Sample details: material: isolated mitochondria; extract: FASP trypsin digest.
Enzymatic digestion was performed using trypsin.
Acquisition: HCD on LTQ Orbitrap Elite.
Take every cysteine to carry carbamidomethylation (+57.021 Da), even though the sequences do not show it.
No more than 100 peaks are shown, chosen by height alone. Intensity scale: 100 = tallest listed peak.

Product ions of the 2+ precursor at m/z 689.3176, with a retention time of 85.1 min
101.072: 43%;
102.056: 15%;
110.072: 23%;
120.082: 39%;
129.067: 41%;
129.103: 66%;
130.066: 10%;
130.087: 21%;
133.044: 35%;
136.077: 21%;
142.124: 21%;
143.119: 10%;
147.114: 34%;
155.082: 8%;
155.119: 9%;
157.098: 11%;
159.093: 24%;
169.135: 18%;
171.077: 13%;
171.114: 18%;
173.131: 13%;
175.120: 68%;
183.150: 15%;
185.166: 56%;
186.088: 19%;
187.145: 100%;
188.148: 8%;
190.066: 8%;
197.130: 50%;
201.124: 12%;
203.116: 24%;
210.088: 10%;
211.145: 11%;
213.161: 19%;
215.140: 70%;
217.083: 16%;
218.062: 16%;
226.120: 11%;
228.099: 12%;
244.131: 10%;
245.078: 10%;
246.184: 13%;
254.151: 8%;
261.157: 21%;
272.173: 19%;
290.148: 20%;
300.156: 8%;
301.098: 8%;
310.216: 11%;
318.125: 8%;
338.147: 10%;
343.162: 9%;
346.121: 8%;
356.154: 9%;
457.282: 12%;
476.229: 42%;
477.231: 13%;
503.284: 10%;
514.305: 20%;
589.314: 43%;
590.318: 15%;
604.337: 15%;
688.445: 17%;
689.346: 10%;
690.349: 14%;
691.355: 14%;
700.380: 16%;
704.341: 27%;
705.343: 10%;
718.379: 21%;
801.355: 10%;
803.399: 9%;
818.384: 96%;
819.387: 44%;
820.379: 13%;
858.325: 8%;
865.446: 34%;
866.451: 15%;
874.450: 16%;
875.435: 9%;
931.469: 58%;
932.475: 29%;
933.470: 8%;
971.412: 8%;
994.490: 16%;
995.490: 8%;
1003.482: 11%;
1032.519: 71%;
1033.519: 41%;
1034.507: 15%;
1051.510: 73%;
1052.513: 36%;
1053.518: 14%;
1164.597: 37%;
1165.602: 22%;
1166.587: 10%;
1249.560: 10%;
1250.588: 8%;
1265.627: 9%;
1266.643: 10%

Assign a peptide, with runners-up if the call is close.
GAGCTINDIWDR, 99%

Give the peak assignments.
818.384 y6 | 1032.519 y8 | 175.120 y1 | 931.469 y7 | 819.387 y6 isotope | 101.072 a2 | 589.314 y4 | 476.229 y3 | 1033.519 y8 isotope | 129.067 b2 | 133.044 Imm-C(cam) | 932.475 y7 isotope | 704.341 y5 | 159.093 Imm-W | 290.148 y2 | 186.088 b3 | 590.318 y4 isotope | 477.231 y3 isotope | 801.355 y6-NH3 | 705.343 y5 isotope | 343.162 int. IND | 346.121 b4 | 318.125 a4
Likely interfering peptide: ITLGEFNTQEVK (2+, m/z 689.87): 147.114 y1 | 215.140 b2 | 246.184 y2 | 503.284 y4 | 604.337 y5 | 718.379 y6 | 865.446 y7 | 994.490 y8 | 1051.510 y9 | 1164.597 y10